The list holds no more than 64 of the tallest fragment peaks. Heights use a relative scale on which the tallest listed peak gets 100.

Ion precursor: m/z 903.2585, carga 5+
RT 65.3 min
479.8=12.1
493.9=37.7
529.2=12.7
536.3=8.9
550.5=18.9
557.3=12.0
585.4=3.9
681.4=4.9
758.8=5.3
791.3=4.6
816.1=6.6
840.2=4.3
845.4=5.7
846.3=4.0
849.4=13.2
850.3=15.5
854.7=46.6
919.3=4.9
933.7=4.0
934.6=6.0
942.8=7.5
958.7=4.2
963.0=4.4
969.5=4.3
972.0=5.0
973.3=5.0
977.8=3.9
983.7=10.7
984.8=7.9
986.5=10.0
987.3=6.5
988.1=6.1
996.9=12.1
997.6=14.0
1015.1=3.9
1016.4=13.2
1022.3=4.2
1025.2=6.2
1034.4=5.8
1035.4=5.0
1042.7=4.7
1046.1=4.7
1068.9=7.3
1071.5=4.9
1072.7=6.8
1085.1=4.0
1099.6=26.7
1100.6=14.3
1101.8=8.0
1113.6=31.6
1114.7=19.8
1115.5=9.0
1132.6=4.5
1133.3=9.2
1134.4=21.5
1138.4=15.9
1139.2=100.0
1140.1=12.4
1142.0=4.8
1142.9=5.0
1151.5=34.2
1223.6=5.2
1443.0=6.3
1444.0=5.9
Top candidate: DAQHARVAHIPIEEKQEDSEKEGNIKEAFVPPKFDQPER (probable)
Modified residues: none; Chemical formula: C197H307N57O65; Theoretical neutral mass: 4511.2470 Da; Explained intensity: 31%; Protein: Sulfite reductase [NADPH] subunit beta (sir1, Q1K9C2); Observed mass: 4511.256 Da; Order taken from the database: D1-A8, P11-V30, P32-K33, F34-D35, Q36-R39
Ion assignments: b9(2+) (493.9), y4 (529.2), b10(2+) (550.5), y9(2+) (557.3), y6 (791.3), b8 (849.4), b9-NH3 (969.5), b9 (986.5), b9 iso1 (987.3), y8 (1016.4), a10 (1071.5), b10 (1099.6), b10 iso1 (1100.6), y9 (1113.6), y9 iso1 (1114.7)

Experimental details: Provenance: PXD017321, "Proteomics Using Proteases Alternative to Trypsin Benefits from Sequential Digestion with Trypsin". In terms of species, the sample is from Schizosaccharomyces pombe OY26. The study compares proteases alternative to trypsin (elastase, AspN, GluC, chymotrypsin, proteinase K), alone or in sequential digestion with trypsin, for protein identification and sequence coverage in fission yeast whole cell lysates. The runs deposited here are replicate digests of one lysate with AspN or GluC. The sample: strain: oy26; material: whole cell lysate; extract: in-gel digest with AspN. Proteins were proteolysed with Asp-N. Note that the data were acquired on LTQ Orbitrap Elite with CID fragmentation. MS2 resolution: low (0.5 m/z tolerance).